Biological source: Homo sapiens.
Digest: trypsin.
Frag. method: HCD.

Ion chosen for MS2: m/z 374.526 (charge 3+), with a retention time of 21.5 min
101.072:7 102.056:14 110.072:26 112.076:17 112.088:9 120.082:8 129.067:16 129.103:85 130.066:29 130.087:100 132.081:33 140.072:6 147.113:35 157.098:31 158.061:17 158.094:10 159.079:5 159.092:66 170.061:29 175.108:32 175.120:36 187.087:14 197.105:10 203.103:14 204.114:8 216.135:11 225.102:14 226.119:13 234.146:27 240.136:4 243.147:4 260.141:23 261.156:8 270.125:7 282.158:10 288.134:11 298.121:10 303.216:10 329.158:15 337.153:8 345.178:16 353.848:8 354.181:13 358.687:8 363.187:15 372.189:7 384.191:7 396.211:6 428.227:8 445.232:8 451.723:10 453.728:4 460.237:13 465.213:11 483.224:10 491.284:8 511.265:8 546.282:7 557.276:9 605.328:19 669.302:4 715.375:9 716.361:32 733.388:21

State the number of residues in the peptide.
The peptide is 9 residues long.

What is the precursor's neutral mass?
1120.556 Da. Working: subtract the proton mass 1.00728 from the m/z, then multiply by 3.

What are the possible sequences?
TTWQNKESK (prob. 0.99)

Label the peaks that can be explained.
imm. Q = 101.072 | imm. E = 102.056 | y1-H2O = 129.103 | y1-NH3 = 130.087 | y1 = 147.113 | imm. W = 159.092 | a2 = 175.108 | b2 = 203.103 | y2-H2O = 216.135 | y2 = 234.146 | internal-NK = 243.147 | internal-TW-CO = 260.141 | internal-TW-H2O = 270.125 | internal-TW = 288.134 | y3-H2O = 345.178 | internal-NKE-H2O = 354.181 | y6-NH3²⁺ = 358.687 | y3 = 363.187 | internal-NKE = 372.189 | y7-NH3²⁺ = 451.723 | y7²⁺ = 460.237 | y4 = 491.284 | y5 = 605.328 | y6-H2O = 715.375 | y6-NH3 = 716.361 | y6 = 733.388

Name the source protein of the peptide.
LIM domain and actin-binding protein 1 (LIMA1, Q9UHB6), residues 651 to 659.